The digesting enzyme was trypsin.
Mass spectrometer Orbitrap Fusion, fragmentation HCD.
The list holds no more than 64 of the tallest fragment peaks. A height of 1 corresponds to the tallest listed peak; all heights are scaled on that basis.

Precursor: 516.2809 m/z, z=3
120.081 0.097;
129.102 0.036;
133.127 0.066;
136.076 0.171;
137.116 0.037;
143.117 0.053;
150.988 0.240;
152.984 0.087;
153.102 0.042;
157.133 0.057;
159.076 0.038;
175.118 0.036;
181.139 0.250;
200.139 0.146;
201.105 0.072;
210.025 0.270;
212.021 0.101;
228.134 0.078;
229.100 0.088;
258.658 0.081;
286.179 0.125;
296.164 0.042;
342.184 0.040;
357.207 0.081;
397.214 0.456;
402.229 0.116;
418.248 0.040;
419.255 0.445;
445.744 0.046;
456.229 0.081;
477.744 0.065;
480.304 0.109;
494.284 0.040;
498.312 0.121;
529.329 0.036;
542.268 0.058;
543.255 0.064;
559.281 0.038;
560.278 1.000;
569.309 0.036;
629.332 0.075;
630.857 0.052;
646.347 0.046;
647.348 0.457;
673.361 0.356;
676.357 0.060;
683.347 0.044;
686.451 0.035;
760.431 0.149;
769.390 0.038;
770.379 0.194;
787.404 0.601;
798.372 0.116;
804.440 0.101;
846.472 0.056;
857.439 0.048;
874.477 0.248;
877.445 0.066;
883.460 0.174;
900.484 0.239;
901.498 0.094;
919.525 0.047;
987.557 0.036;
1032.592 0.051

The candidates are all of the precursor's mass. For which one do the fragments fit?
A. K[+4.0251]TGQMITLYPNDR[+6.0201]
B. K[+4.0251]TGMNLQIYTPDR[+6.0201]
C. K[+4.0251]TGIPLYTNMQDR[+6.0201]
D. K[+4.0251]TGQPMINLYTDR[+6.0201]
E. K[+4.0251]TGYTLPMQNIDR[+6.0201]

Best fit: D

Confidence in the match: high, 99%
Peaks accounted for: {"y4+": 560.278, "y6+": 787.404, "b6+": 647.348, "y3+": 397.214, "b4+": 419.255, "y5+": 673.361, "y1+": 181.139, "b8+": 874.477, "y7+": 900.484, "y6-NH3+": 770.379, "y7-NH3+": 883.460, "imm(Y)": 136.076, "b7+": 760.431, "int(IN-CO)": 200.139, "b4-NH3+": 402.229, "int(PM)": 229.100, "b5++": 258.658, "int(PMIN)": 456.229, "int(IN)": 228.134, "b6-H2O+": 629.332, "int(PM-CO)": 201.105, "y4-NH3+": 543.255, "y4-H2O+": 542.268, "y2+": 296.164, "int(PMI)": 342.184, "b9++": 494.284, "int(TG)": 159.076, "y6-H2O+": 769.390, "int(PMINL)": 569.309, "b9+": 987.557}